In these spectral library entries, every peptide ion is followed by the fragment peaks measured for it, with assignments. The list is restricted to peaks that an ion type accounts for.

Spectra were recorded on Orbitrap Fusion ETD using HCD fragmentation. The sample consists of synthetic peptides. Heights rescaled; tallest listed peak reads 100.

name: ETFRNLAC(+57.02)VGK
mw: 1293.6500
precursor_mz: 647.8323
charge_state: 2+
mz: [129.102,130.086,133.043,147.113,186.123,187.107,204.134,303.202,416.720,459.253,463.232,496.735,534.269,583.312,630.302,638.826,761.396,804.443,814.414,832.429,964.460,992.459,1063.533,1091.529,1148.551]
intensity: [31,14,19,31,23,6,100,36,8,15,28,15,22,25,10,61,23,6,9,62,11,70,59,53,42]
ann: ["y1-H2O","y1-NH3","immonium C(cam)","y1","y2-H2O","y2-NH3","y2","y3","b7++","y8++","y4","b8++","b4","y10++","b5-H2O","parent-H2O++","b6","a7","b7-H2O","b7","a8","b8","a9","b9","b10"]
ID confidence: 99%

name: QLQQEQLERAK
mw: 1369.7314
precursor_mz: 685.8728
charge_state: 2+
mz: [101.071,147.113,214.155,224.139,225.122,242.149,257.123,352.197,353.182,370.207,374.251,481.240,503.293,556.296,556.789,565.302,603.813,610.282,612.819,616.377,621.842,627.314,676.866,677.360,727.402,744.435,873.476,984.515,1001.533,1111.579,1112.569,1129.595]
intensity: [5,2,12,6,4,7,2,3,9,7,8,4,7,6,11,9,2,5,6,7,8,3,78,100,2,13,14,4,19,2,4,18]
ann: ["a1","y1","a2","b2-H2O","b2-NH3","b2","internal QQ","b3-H2O","b3-NH3","b3","y3","b4-NH3","y4","y9-H2O++","y9-NH3++","y9++","b10-H2O++","b5-NH3","b10++","y5","y10++","b5","parent-H2O++","parent-NH3++","y6-NH3","y6","y7","y8-NH3","y8","y9-H2O","y9-NH3","y9"]
ID confidence: 99%

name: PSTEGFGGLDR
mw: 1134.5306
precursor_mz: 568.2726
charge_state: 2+
mz: [120.081,157.097,167.081,175.119,185.092,203.102,213.086,231.096,268.129,286.140,290.145,387.187,397.173,415.179,460.250,467.225,476.232,517.272,559.269,664.342,721.362,832.395,850.403,851.418,933.448,951.451,961.432,1020.475,1038.483]
intensity: [2,29,11,20,34,5,2,8,23,8,4,5,7,11,10,22,2,38,13,25,91,6,47,9,4,91,6,8,100]
ann: ["immonium F","a2","b2-H2O","y1","b2","internal TE-CO","internal TE-H2O","internal TE","b3-H2O","b3","y2","a4","b4-H2O","b4","y4","y9-H2O++","y9++","y5","parent-H2O++","y6","y7","y8-H2O","y8","y8 isotope","y9-H2O","y9","b10","y10-H2O","y10"]
ID confidence: 99%

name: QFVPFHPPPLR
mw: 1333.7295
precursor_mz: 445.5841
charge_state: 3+
mz: [110.071,120.081,175.119,235.119,241.658,248.139,258.123,276.133,285.134,290.184,320.852,357.191,358.713,369.690,375.201,382.187,385.255,432.248,439.580,454.245,480.774,482.309,530.308,562.337,579.361,601.312,716.421,738.372]
intensity: [41,5,5,2,10,6,8,3,6,41,17,12,19,5,2,21,9,3,10,3,22,28,6,3,100,17,6,4]
ann: ["immonium H","immonium F","y1","internal HP","y4++","a2","b2-H2O","b2","internal FH","y5++","y8+++","b3-H2O","y6++","b6-H2O++","b3","internal PFH","y3","y7++","parent-H2O+++","b4-H2O","y8++","y4","y9++","y5-NH3","y5","b5-H2O","y6","b6-H2O"]
ID confidence: 99%

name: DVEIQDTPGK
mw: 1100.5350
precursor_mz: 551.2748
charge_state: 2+
mz: [102.055,129.102,147.113,187.107,204.133,215.102,242.149,244.093,283.176,301.187,323.164,344.144,402.234,457.230,517.261,627.310,628.294,645.319,758.404,869.436,887.446]
intensity: [3,3,4,100,4,42,3,3,3,46,3,32,14,3,16,7,17,30,36,9,51]
ann: ["immonium E","y1-H2O","y1","a2","y2","b2","internal IQ","internal QD","y3-H2O","y3","y6++","b3","y4","b4","y5","y6-H2O","y6-NH3","y6","y7","y8-H2O","y8"]
ID confidence: 99%